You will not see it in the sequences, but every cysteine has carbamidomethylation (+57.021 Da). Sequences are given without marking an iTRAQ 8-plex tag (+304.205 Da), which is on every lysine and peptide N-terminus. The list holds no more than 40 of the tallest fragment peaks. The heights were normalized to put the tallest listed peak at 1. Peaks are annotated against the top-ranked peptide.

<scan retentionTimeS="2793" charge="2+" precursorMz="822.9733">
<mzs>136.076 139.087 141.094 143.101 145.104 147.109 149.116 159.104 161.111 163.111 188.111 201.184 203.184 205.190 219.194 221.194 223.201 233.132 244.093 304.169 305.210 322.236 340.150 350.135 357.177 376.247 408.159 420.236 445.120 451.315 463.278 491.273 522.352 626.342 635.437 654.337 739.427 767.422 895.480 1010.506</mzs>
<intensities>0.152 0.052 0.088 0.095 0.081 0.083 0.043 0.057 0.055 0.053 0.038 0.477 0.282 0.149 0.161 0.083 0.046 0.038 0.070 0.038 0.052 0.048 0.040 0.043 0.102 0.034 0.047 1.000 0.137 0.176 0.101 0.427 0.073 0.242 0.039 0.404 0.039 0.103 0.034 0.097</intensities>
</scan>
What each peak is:
m/z 420.236: b1
m/z 491.273: b2
m/z 654.337: b3
m/z 626.342: a3
m/z 451.315: y1
m/z 136.076: immonium Y
m/z 767.422: b4
m/z 357.177: internal LQD
m/z 463.278: a2
m/z 1010.506: b6
m/z 522.352: y2
m/z 244.093: internal QD
m/z 305.210: tag ion
m/z 635.437: y3
m/z 739.427: a4
m/z 895.480: b5
Ranked matches:
1) DAYLQDLAK: 99%
Modifications: only the fixed ones
Calculated mass: 1643.9344 Da
Mass error: -1.4 ppm
Explained intensity: 58%
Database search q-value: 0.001
Neutral mass: 1643.932 Da
Order not shown by the fragments: none

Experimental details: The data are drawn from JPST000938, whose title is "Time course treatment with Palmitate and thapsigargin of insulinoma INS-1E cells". The material is from Rattus rattus. Sample details: material: INS-1E insulinoma cells; strain: INS-1E. The sample was digested using trypsin. Spectra from LTQ Orbitrap Velos, fragmentation method HCD.